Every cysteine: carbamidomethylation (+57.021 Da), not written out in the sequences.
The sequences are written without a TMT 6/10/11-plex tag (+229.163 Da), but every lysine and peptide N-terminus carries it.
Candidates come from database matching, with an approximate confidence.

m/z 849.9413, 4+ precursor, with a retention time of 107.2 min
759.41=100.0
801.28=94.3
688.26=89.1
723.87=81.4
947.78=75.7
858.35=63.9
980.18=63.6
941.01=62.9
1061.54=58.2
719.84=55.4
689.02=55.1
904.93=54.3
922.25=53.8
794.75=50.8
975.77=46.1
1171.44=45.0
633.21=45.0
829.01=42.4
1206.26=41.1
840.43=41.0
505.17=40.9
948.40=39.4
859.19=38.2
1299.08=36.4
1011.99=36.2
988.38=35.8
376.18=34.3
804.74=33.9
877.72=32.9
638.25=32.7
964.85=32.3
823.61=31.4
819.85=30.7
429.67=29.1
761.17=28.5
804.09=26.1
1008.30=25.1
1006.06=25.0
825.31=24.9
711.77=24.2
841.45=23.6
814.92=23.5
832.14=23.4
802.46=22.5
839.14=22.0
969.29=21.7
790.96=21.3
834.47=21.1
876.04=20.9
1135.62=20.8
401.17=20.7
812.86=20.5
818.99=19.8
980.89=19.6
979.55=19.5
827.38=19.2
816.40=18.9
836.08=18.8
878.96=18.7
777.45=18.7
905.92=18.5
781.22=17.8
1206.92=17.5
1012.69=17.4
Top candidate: GGNGFVGGLCQVAAAYQELFAAQGPAGAEK [high]
PTMs: only the fixed ones
Precursor error: +0.7 ppm
Backbone bonds with an ion: 11 of 29
From protein: Vacuolar protein sorting-associated protein 51 homolog (Vps51, Q3UVL4)
Taxon: Mus musculus
Precursor neutral mass: 3395.736 Da
Explained peaks: 376.18 = y1, 401.17 = y6(2+), 429.67 = y7(2+), 505.17 = y2, 633.21 = y4, 759.41 = y13(2+) or b14(2+), 761.17 = b6, 794.75 = b15(2+), 801.28 = y6, 802.46 = y6 isotope, 858.35 = y7, 859.19 = y7 isotope, 904.93 = y15(2+), 975.77 = y17(2+), 988.38 = b9, 1011.99 = y18(2+), 1061.54 = b19(2+) or y19(2+), 1206.26 = b22(2+), 1299.08 = b24(2+)

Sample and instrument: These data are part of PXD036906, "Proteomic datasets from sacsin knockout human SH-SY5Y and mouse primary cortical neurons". Species sampled: Mus musculus. Proteolysis was carried out with trypsin. Fragmentation was done with CID. Expect fragment mass errors of up to 0.5 m/z.